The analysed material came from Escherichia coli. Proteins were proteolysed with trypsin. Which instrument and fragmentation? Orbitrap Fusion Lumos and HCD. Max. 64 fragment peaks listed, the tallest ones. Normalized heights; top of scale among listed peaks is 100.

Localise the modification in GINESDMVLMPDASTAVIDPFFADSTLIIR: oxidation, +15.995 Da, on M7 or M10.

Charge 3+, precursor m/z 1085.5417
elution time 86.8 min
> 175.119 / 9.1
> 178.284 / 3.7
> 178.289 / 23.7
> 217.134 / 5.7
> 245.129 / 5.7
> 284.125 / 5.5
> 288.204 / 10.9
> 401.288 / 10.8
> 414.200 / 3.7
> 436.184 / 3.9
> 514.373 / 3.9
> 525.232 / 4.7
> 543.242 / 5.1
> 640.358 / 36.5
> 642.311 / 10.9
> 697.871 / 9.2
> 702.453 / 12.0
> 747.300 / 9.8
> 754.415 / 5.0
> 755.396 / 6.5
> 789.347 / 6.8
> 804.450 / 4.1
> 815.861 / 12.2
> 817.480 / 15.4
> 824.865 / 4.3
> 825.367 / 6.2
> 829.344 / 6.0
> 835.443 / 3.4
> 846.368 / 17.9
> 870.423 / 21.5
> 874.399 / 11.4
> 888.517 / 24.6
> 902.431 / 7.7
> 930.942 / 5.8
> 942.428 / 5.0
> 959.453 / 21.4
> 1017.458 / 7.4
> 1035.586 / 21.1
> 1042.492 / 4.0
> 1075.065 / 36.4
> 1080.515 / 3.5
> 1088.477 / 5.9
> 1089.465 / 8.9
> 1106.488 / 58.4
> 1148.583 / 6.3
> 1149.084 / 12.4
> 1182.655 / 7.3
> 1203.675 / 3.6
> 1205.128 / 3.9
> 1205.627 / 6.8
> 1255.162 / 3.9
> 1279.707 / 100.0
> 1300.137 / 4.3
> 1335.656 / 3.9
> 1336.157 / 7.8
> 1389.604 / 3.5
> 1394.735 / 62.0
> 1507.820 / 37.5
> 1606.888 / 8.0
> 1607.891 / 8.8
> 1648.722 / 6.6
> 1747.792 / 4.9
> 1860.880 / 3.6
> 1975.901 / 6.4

It is M10, and not M7, that fits b7+ at 747.300, b8+ at 846.368 and b9+ at 959.453. Localized to M10: GINESDMVLM[Oxidation]PDASTAVIDPFFADSTLIIR.

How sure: 0.99
Peak labels: y1+ (175.119), y2+ (288.204), y3+ (401.288), y4+ (514.373), y6+ (702.453), y7+ (817.480), y8+ (888.517), y9+ (1035.586), y10+ (1182.655), y11+ (1279.707), y11++ (640.358), y12+ (1394.735), y12++ (697.871), y13+ (1507.820), y13++ (754.415), y14+ (1606.888), y20++ (1075.065), y21++ (1148.583), y22++ (1205.128), b4+ (414.200), b7+ (747.300), b8+ (846.368), b9+ (959.453), b10+ (1106.488), b13+ (1389.604), b16+ (1648.722), b17+ (1747.792), b18+ (1860.880), b19+ (1975.901), b8-NH3+ (829.344), b9-NH3+ (942.428), b10-CH4SO+ (1042.492), b10-H2O+ (1088.477), b10-NH3+ (1089.465), internal-PF-CO (217.134), internal-PF (245.129), internal-PDA (284.125), internal-PDASTA (543.242), y21++ M+1 (1149.084), y22++ M+1 (1205.627), y14+ M+1 (1607.891)